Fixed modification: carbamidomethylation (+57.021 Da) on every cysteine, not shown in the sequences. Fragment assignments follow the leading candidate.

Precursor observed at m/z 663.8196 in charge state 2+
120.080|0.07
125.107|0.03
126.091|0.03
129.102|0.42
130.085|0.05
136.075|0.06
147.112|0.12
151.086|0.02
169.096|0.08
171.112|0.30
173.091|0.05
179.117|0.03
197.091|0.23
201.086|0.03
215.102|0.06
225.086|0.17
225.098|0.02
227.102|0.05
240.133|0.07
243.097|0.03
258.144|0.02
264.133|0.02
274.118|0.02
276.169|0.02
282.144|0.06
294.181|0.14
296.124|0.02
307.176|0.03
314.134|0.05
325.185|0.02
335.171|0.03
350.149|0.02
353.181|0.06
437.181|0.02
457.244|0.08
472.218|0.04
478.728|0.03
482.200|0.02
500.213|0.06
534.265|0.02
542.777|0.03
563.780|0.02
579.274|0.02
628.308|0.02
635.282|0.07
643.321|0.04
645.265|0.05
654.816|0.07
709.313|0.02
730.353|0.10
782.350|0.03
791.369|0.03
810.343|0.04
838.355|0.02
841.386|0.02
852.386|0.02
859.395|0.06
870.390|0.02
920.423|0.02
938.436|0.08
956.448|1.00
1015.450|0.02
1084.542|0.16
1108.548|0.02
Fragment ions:
y7: 956.45
y1-H2O: 129.10
b2-H2O: 225.09
y8: 1084.54
y2: 294.18
y1: 147.11
y5: 730.35
y3: 457.24
y7-H2O: 938.44
internal-EK-H2O: 240.13
F immonium: 120.08
parent-H2O(2+): 654.82
Y immonium: 136.08
internal-PESW: 500.21
b3-H2O: 353.18
a2: 215.10
y6: 859.40
y1-NH3: 130.09
internal-PES: 314.13
internal-PE: 227.10
internal-PESWYF: 810.34
y4: 643.32
b2: 243.10
y7(2+): 478.73
y8(2+): 542.78
internal-SWY: 437.18
b7-H2O: 852.39
b7: 870.39
internal-PES-H2O: 296.12
internal-SW: 274.12
internal-WY: 350.15
y8-NH3(2+): 534.27
b5-H2O: 579.27
internal-EK: 258.14
y2-H2O: 276.17
y6-H2O: 841.39
b8-H2O: 1015.45
Peptide matches:
- [+42.0106]-AEKPESWYFK, probability 80%

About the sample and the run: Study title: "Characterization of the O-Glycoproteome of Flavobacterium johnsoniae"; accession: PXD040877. The origin of the sample is Flavobacterium johnsoniae UW101. Sample details: strain: UW101; extract: SDS-PAGE gel bands, trypsin digest. Peptides were generated by digestion with trypsin. Source instrument: Orbitrap Fusion Lumos.